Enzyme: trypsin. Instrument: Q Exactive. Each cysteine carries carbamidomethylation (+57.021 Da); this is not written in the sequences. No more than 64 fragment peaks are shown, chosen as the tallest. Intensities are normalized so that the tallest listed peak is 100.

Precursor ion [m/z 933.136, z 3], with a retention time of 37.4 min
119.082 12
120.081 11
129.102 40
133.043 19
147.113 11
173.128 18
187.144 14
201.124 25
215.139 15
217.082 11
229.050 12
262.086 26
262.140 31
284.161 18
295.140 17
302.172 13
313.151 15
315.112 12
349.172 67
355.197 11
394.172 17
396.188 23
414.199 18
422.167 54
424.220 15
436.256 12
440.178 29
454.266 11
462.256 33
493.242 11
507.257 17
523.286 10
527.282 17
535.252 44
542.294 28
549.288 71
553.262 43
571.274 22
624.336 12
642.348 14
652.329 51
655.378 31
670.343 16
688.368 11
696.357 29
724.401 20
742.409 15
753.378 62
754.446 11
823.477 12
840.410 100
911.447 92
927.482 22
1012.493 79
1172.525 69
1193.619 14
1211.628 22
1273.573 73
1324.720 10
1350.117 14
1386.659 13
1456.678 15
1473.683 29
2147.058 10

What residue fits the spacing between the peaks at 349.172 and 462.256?
The observed gap, 113.084, agrees with the residue mass of leucine or isoleucine (L/I), 113.084.

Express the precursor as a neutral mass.
2796.386 Da, the result of (m/z minus 1.00728) times 3.

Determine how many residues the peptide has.
Number of residues: 27.

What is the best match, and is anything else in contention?
ESGPSLVKPSQTLSLTCTASGFSLSDK
Conf.: 99%

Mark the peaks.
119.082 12 none
120.081 11 immonium F
129.102 40 y1-H2O
133.043 19 immonium C(cam)
147.113 11 y1
173.128 18 SL-CO internal
187.144 14 TL-CO internal
201.124 25 SL internal
215.139 15 TL internal
217.082 11 b2
229.050 12 none
262.086 26 TC internal
262.140 31 y2
284.161 18 TLS-H2O internal
295.140 17 PSQ-H2O internal
302.172 13 TLS internal
313.151 15 PSQ internal
315.112 12 none
349.172 67 y3
355.197 11 GPSL internal
394.172 17 none
396.188 23 none
414.199 18 PSQT internal
422.167 54 none
424.220 15 none
436.256 12 none
440.178 29 b5-H2O
454.266 11 none
462.256 33 y4
493.242 11 none
507.257 17 none
523.286 10 none
527.282 17 PSQTL internal
535.252 44 none
542.294 28 none
549.288 71 y5
553.262 43 b6-H2O
571.274 22 b6
624.336 12 none
642.348 14 a7
652.329 51 b7-H2O
655.378 31 none
670.343 16 b7
688.368 11 none
696.357 29 y6
724.401 20 none
742.409 15 none
753.378 62 y7
754.446 11 none
823.477 12 none
840.410 100 y8
911.447 92 y9
927.482 22 none
1012.493 79 y10
1172.525 69 y11
1193.619 14 b12-H2O
1211.628 22 b12
1273.573 73 y12
1324.720 10 b13
1350.117 14 none
1386.659 13 y13
1456.678 15 none
1473.683 29 y14
2147.058 10 none